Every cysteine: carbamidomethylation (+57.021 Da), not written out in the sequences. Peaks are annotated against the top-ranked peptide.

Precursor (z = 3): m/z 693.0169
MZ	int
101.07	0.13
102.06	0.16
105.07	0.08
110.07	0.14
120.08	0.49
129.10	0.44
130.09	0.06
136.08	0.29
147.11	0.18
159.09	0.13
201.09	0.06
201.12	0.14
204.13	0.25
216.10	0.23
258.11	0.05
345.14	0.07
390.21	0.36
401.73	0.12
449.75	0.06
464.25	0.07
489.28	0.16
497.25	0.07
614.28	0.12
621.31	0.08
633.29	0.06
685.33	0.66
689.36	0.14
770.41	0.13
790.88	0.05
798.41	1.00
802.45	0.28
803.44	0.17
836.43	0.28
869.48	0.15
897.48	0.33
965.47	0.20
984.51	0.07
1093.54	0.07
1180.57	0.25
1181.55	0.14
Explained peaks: 147.11 (y1), 204.13 (y2), 390.21 (y3), 489.28 (y4), 689.36 (y6), 836.43 (y7), 965.47 (y8), 1093.54 (y9), 1180.57 (y10), 614.28 (b5), 685.33 (b6), 798.41 (b7), 897.48 (b8), 984.51 (b9), 621.31 (b11^2), 129.10 (y1-H2O), 130.09 (y1-NH3), 770.41 (a7), 869.48 (a8), 201.09 (int EA), 216.10 (int SQ), 258.11 (int QE), 345.14 (int SQE), 101.07 (immonium Q), 102.06 (immonium E), 120.08 (immonium F), 159.09 (immonium W)
Best match: RQEEAALVSQEFAEVWGK (99%)
Modifications: none; Elemental formula: C92H141N25O30; Calculated mass: 2076.0276 Da; Error: +0.6 ppm; Matched intensity: 79%; Bonds covered: 12 of 17; Protein's organism: Mus musculus; Order taken from the database: R1-A5, A13-E14

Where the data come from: The sample material stems from Mus musculus. The sample: material: cerebrospinal fluid; time: adult. Digestion protease: trypsin. Mass spectrometer Q Exactive, fragmentation HCD.